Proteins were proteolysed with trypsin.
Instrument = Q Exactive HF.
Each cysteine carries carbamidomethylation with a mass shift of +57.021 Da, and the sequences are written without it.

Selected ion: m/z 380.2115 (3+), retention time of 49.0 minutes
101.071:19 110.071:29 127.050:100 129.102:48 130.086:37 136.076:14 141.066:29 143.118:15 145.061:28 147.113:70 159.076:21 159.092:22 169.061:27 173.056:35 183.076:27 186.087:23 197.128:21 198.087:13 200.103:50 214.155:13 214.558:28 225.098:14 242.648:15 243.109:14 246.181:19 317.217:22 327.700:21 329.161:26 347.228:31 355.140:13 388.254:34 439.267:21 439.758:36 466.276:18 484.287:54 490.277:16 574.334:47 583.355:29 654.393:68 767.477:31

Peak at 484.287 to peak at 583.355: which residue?
Observed 99.068, residue mass 99.068, matched to valine (V).

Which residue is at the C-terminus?
The residue is lysine (K).

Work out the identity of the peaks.
- 147.113: y1
- 347.228: y3
- 484.287: y4
- 242.648: y4 2+
- 583.355: y5
- 654.393: y6
- 327.700: y6 2+
- 767.477: y7
- 173.056: b2
- 129.102: y1-H2O
- 130.086: y1-NH3
- 466.276: y4-H2O
- 439.267: y8-H2O 2+
- 439.758: y8-NH3 2+
- 145.061: a2
- 200.103: int. AQ
- 225.098: int. HS
- 101.071: immonium Q
- 110.071: immonium H

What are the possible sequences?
{"GDAQIAVHSLK": 0.99}

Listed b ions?
b2.

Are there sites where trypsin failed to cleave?
None present.

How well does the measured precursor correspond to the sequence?
The calculated m/z comes out at 380.2120, for an error of -1.4 ppm.

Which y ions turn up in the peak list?
y1, y3, y4, y5, y6 and y7.